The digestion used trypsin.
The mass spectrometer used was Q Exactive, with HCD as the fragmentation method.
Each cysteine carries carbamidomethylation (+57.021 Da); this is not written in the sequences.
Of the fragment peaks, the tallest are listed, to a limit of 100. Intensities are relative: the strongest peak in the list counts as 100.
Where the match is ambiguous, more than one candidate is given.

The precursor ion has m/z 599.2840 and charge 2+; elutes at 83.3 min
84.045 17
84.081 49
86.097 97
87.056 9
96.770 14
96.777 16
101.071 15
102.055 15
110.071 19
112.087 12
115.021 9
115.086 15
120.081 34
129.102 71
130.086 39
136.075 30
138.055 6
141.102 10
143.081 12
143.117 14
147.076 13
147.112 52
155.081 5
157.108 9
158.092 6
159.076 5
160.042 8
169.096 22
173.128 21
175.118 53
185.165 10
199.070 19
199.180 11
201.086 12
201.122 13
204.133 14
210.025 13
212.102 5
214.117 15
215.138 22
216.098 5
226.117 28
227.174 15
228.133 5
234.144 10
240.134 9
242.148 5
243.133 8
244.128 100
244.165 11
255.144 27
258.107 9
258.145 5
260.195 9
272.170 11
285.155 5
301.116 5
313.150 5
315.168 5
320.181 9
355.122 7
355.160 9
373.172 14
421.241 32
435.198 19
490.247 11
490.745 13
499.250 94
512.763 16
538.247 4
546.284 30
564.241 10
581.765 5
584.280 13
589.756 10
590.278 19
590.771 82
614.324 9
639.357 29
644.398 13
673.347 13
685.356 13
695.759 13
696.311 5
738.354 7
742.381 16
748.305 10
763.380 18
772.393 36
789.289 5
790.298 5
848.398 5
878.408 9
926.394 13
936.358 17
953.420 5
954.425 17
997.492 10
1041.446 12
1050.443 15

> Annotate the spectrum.
y1 +R = 175.118; y2 +P = 272.170; y6 = 763.380; y7 +D = 878.408; y8 +Y = 1041.446; b3 +RYD = 435.198; b4 +E = 564.241; b7 +QFS = 926.394; y1-18 = 157.108; y1-17 = 158.092; y2-17 = 255.144; precursor-18(2+) = 590.278; precursor-17(2+) = 590.771; imm(E-18) = 84.045; imm(Q) = 101.071; imm(E) = 102.055; imm(R-17) = 112.087; imm(F) = 120.081; imm(Y) = 136.075

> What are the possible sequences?
RYDEQFSPR
Assignment confidence: 99%

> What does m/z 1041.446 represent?
The signal at m/z 1041.446 is annotated y8: the last 8 residues (YDEQFSPR), charge 1+.

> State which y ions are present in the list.
y1, y2, y6, y7 and y8.